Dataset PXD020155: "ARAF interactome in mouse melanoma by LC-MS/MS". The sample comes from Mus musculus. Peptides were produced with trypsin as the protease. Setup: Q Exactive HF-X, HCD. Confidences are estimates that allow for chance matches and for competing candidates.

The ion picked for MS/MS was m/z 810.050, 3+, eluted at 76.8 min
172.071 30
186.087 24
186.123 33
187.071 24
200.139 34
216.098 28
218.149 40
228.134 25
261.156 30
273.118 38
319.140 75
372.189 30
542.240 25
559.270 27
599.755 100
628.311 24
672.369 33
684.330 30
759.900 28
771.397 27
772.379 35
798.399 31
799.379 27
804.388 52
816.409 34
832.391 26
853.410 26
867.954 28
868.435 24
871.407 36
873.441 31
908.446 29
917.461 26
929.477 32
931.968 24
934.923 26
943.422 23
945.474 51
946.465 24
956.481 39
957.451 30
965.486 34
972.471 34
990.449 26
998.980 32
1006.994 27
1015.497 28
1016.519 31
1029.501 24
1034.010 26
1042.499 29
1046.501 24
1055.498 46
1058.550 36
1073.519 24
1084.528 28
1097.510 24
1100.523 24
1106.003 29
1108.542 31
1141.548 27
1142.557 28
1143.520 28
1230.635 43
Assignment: NGFIQS(+79.97)LKDDPSQSTNVLGEAK
Confidence: 40%
Other possibilities: none of these - 60%
Matched peaks:
ion	m/z
b2	172.071
y2-H2O	200.139
y2	218.149
b3	319.140
b9++	542.240
b10++	599.755
precursor-NH3+++	804.388
y17++	934.923
y18-NH3++	990.449
y18++	998.980
y10-NH3	1029.501
y19-H2O++	1046.501
y19++	1055.498
b20-NH3++	1097.510
b10-H3PO4	1100.523
b20++	1106.003
y21-H3PO4++	1108.542
y12	1230.635